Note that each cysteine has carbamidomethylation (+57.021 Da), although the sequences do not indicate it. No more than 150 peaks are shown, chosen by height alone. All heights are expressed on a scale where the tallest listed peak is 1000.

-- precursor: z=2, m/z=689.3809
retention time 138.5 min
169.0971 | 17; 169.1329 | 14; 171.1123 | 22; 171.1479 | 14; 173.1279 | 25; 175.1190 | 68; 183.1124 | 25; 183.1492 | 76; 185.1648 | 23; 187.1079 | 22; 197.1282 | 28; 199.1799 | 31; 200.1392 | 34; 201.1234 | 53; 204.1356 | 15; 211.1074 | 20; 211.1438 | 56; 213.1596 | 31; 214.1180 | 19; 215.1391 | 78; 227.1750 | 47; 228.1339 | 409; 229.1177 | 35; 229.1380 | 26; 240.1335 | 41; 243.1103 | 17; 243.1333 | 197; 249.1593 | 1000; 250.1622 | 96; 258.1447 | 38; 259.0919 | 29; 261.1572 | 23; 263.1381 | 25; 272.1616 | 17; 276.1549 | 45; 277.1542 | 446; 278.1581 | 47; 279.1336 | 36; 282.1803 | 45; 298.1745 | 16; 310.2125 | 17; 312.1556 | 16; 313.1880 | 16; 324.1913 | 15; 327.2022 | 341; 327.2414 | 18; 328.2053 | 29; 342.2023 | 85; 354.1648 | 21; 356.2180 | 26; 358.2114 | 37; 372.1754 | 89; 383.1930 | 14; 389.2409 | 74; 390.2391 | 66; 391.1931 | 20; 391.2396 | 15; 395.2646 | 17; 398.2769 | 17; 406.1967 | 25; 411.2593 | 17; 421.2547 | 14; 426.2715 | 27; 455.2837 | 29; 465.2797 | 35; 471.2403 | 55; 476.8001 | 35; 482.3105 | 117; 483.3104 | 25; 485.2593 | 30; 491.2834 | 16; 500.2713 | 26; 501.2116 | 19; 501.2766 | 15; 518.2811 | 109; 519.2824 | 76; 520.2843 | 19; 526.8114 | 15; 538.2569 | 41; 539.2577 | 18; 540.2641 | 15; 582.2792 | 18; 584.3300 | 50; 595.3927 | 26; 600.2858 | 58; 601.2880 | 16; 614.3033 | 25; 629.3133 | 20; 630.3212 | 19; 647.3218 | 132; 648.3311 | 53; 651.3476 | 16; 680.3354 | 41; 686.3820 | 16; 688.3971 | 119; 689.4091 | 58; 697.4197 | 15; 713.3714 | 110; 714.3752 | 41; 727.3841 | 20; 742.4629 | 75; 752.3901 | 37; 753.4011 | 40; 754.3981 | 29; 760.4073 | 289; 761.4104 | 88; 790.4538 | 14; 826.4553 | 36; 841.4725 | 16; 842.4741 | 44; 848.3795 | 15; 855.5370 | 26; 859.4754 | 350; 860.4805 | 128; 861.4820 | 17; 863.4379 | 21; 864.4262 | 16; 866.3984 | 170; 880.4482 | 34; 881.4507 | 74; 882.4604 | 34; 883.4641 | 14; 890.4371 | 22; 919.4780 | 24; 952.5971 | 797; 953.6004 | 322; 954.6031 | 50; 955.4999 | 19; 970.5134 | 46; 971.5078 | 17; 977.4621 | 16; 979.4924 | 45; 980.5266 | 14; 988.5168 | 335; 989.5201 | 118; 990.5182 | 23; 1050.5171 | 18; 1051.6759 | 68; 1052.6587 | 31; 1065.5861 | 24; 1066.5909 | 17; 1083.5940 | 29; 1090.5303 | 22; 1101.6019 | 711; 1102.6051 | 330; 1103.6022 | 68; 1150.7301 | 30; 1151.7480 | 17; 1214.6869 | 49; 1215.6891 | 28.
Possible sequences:
#1 YILEVLEEIEK 99%
Modifications: none
Formula: C64H104N12O21
Calculated mass: 1376.7439 Da
Mass error: +2.4 ppm
Intensity explained: 54%
Backbone bonds with an ion: 9 of 10
Species: Aquifex aeolicus
Precursor neutral mass: 1376.747 Da
Order not fixed by the main ion series: E10-K11
Assigned peaks: 185.1648 int(VL-CO), 199.1799 int(IL-CO), 201.1234 int(EV-CO), 211.1074 int(EV-H2O), 213.1596 int(VL), 215.1391 int(LE-CO), 227.1750 int(IL), 229.1177 int(EV), 243.1333 int(LE), 249.1593 a2+, 250.1622 a2+ isotope, 258.1447 y2-H2O+, 259.0919 int(EE), 276.1549 y2+, 277.1542 b2+, 278.1581 b2+ isotope, 324.1913 int(LEV-H2O), 342.2023 int(LEV), 354.1648 int(LEE-H2O), 356.2180 int(ILE), 372.1754 int(LEE), 389.2409 y3+, 390.2391 b3+, 391.2396 b3+ isotope, 455.2837 int(ILEV), 485.2593 int(LEEI), 500.2713 y4-H2O+, 501.2766 y4-H2O+ isotope, 518.2811 y4+, 519.2824 y4+ isotope, 520.2843 y4+ 2nd isotope, 629.3133 y5-H2O+, 647.3218 y5+, 648.3311 y5+ isotope, 760.4073 y6+, 761.4104 y6+ isotope, 841.4725 y7-H2O+, 859.4754 y7+, 860.4805 y7+ isotope, 861.4820 y7+ 2nd isotope, 970.5134 y8-H2O+, 988.5168 y8+, 989.5201 y8+ isotope, 990.5182 y8+ 2nd isotope, 1083.5940 y9-H2O+, 1101.6019 y9+, 1102.6051 y9+ isotope, 1103.6022 y9+ 2nd isotope, 1214.6869 y10+, 1215.6891 y10+ isotope

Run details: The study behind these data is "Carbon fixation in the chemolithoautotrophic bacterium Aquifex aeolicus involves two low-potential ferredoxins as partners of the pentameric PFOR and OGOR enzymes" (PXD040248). The sample is from Aquifex aeolicus. Recorded for this sample: strain: VF5; material: cells; medium: SME mineral medium with thiosulfate under H2/CO2; time: late exponential phase; extract: total protein extract (5% SDS), S-Trap digestion. Digest: trypsin. For these measurements the instrument was Q Exactive and fragmentation was done by HCD.